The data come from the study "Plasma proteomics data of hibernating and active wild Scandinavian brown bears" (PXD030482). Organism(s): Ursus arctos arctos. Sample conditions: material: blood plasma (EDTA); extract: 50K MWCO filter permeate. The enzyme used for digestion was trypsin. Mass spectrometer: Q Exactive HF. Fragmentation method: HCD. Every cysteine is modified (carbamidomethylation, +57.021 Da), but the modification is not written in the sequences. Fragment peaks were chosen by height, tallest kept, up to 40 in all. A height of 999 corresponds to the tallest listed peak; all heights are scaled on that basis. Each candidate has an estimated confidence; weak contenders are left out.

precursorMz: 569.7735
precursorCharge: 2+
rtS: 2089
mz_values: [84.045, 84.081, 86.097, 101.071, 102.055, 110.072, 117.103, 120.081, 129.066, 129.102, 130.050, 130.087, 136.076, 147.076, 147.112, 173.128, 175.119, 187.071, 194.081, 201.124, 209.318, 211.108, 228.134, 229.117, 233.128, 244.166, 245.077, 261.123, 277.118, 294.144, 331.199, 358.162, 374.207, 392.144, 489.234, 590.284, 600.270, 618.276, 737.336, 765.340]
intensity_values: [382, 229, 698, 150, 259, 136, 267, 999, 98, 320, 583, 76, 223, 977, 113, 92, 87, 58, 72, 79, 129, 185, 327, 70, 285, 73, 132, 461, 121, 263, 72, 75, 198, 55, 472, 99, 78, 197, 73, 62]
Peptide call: VQPYLDEFQ, probability 0.55; or other, probability 0.45
Assigned peaks: 84.05: immonium E-H2O, 86.10: immonium L/I, 101.07: immonium Q, 102.06: immonium E, 120.08: immonium F, 129.07: y1-H2O, 130.05: y1-NH3, 136.08: immonium Y, 147.08: y1, 201.12: internal-LD-CO, 211.11: b2-NH3, 228.13: b2, 229.12: internal-LD, 233.13: internal-PY-CO, 245.08: internal-DE, 261.12: internal-PY, 277.12: y2-NH3, 294.14: y2, 358.16: internal-LDE, 374.21: internal-PYL, 392.14: internal-DEF, 489.23: internal-PYLD, 618.28: internal-PYLDE, 765.34: internal-PYLDEF